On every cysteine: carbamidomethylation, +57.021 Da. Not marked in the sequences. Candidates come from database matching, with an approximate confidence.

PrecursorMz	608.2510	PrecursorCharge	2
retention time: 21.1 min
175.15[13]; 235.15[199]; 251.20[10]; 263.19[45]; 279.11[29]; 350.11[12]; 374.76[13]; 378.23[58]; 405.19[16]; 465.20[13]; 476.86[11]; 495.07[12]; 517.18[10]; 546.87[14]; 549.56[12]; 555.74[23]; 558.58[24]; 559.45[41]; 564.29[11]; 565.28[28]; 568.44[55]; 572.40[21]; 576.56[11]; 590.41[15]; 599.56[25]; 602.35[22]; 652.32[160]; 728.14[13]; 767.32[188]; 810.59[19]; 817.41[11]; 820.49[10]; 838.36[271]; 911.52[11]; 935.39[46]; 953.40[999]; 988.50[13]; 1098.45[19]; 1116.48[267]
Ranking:
  VYDADSCTER - 99%
PTMs: only the fixed ones
Calculated mass: 1214.4874 Da
Intensity explained: 83%
Bonds covered: 8 of 9
Precursor neutral mass: 1214.487 Da
Fragment matches:
175.15,y1
235.15,a2
263.19,b2
378.23,b3
405.19,y3
564.29,b5
565.28,y4
652.32,y5
767.32,y6
838.36,y7
935.39,y8-H2O
953.40,y8
1116.48,y9

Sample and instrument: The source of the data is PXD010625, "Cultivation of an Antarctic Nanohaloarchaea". The sample: run type: fraction series; organism: Candidatus Nanohaloarchaeum antarcticus with Halorubrum lacusprofundi (enrichment co-culture); material: cells (whole cell protein extract); extract: SDS-PAGE gel slice, in-gel trypsin digest; fraction: gel slice 52-95 kDa. Cleavage enzyme: trypsin. Mass spectrometer: Orbitrap Fusion Lumos. MS2 resolution: low (0.5 m/z tolerance).